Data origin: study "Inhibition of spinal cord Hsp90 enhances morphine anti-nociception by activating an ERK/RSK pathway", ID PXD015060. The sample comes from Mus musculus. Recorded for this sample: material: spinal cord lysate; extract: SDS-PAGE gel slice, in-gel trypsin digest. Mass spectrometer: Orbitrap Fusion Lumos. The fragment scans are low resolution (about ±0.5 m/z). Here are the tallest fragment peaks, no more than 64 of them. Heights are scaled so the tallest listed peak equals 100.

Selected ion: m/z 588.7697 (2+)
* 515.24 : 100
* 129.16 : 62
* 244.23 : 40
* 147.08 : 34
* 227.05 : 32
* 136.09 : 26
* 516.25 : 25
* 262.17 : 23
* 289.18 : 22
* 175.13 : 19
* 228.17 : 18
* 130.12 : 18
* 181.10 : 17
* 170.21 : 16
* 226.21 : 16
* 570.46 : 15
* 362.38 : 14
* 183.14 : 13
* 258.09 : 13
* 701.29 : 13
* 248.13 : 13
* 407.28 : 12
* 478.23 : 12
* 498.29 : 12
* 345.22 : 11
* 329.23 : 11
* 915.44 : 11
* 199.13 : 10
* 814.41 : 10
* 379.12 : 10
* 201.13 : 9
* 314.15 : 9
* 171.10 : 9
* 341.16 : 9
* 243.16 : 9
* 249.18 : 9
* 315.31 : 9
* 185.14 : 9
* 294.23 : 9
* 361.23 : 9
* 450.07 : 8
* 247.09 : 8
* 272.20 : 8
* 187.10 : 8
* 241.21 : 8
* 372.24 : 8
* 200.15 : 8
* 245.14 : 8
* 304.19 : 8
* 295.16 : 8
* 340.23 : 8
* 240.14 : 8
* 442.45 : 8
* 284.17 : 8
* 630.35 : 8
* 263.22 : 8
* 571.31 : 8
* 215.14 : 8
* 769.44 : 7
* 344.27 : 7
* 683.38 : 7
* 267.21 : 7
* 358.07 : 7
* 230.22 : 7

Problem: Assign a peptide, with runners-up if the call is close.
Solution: NM(ox)TLADPENR
Reliability: 99%
Close rivals: n/a

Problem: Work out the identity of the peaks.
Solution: y1 = 175.13 | b2-H2O = 244.23 | b2 = 262.17 | y2 = 289.18 | b3-H2O = 345.22 | y4-NH3 = 498.29 | y4 = 515.24 | y4 iso1 = 516.25 | y5 = 630.35 | y6-H2O = 683.38 | y6 = 701.29 | y7 = 814.41 | y8 = 915.44

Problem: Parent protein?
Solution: Beta-1-syntrophin (Sntb1, Q99L88), residues 253 to 262.

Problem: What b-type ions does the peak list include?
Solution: b2.

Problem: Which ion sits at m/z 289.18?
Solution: m/z 289.18, ion y2, the last 2 residues (NR), charge 1+.